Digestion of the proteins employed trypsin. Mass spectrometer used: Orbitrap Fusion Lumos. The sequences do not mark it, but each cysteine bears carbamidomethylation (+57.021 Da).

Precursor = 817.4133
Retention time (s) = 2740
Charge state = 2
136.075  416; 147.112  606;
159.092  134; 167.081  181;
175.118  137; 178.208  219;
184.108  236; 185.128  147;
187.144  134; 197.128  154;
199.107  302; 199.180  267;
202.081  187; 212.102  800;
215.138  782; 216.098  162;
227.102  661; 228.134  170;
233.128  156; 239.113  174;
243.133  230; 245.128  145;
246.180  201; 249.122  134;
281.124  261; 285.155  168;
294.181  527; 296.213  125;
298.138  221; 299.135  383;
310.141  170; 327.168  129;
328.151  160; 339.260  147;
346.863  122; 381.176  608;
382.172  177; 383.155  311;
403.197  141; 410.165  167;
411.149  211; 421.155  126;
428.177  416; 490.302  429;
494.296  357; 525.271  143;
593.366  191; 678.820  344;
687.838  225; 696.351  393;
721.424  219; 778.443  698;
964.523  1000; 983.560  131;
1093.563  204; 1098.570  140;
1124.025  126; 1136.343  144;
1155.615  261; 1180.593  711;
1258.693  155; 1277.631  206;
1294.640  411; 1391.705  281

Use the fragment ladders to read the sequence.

The neutral mass is 1632.812 Da for the 2+ precursor at m/z 817.4133.

The y ladder begins at 19.018 (water plus a proton) and is read from the C-terminus:
y1 147.112: +128.094 = K
y2 294.181: +147.069 = F
y4 494.296: +200.115 = possibly L/I + S, or T + V (order not shown)
y5 593.366: +99.070 = V
y6 721.424: +128.058 = Q
y7 778.443: +57.019 = G
y8 964.523: +186.080 = W
y9 1093.563: +129.040 = E
y10 1180.593: +87.030 = S
y11 1294.640: +114.047 = N
y12 1391.705: +97.065 = P
From the last y ion to the intact peptide (MH+): 242.11 = possibly E + L/I, or N + Q (order not shown)

These singly charged ions give only part of the sequence: <242.11>PNSEWGQV<200.115>FK.

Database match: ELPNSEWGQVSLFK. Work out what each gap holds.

Gap 242.11 -> EL (242.127)
Gap 200.115 -> SL (200.116)
Whole peptide: calculated 1632.815 Da, measured 1632.812.

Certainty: 0.99
Ion assignments: 964.523: y8 | 215.138: a2 | 1180.593: y10 | 778.443: y7 | 147.112: y1 | 294.181: y2 | 428.177: internal PNSE | 1294.640: y11 | 696.351: y12²⁺ | 299.135: internal PNS | 494.296: y4 | 1391.705: y12 | 281.124: internal PNS-H2O | 243.133: b2 | 687.838: y12-NH3²⁺ | 721.424: y6 | 1093.563: y9 | 593.366: y5 | 285.155: internal GQV | 159.092: imm. W